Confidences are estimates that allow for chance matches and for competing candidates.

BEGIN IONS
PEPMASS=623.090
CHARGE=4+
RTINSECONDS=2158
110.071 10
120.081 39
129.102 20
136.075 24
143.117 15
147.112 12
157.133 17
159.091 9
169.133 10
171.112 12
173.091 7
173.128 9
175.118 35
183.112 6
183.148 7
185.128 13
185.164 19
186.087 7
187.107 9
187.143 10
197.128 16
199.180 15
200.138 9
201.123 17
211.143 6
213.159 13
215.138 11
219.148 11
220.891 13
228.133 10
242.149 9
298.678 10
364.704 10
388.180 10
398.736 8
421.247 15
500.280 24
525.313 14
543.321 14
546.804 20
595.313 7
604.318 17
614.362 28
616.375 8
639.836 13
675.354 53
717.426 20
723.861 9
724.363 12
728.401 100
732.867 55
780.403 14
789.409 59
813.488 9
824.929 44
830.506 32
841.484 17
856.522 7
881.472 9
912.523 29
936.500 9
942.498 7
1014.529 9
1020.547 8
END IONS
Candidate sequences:
- RAITTANLALDAADRHWIPVER (near certain, 99%)
Modifications: none | Neutral mass: 2488.331 Da
Peak labels: H immonium at 110.071, int. AI-CO at 157.133, W immonium at 159.091, int. PV-CO at 169.133, int. TA at 173.091, y1 at 175.118, int. IP-CO at 183.148, int. AI at 185.128, int. AN at 186.087, int. IT-CO at 187.143, int. PV at 197.128, int. NL-CO at 200.138, int. IP at 211.143, int. IT at 215.138, int. NL at 228.133, b6-H2O^2 at 298.678, b7^2 at 364.704, int. TTAN at 388.180, b8^2 at 421.247, y4 at 500.280, b5-H2O at 525.313, b5 at 543.321, y8^2 at 546.804, y9-H2O^2 at 595.313, y9^2 at 604.318, b6 at 614.362, y10^2 at 639.836, y11^2 at 675.354, y12-H2O^2 at 723.861, y12-H2O^2 isotope at 724.363, b7 at 728.401, y12^2 at 732.867, y13-H2O^2 at 780.403, y13^2 at 789.409, a8 at 813.488, y14^2 at 824.929, b8 at 841.484, y15^2 at 881.472, b9 at 912.523, y7 at 936.500

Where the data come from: Sample conditions: organism: Homo sapiens; material: ancient dental calculus; protein fraction: insoluble (GuHCl). Proteins were proteolysed with trypsin.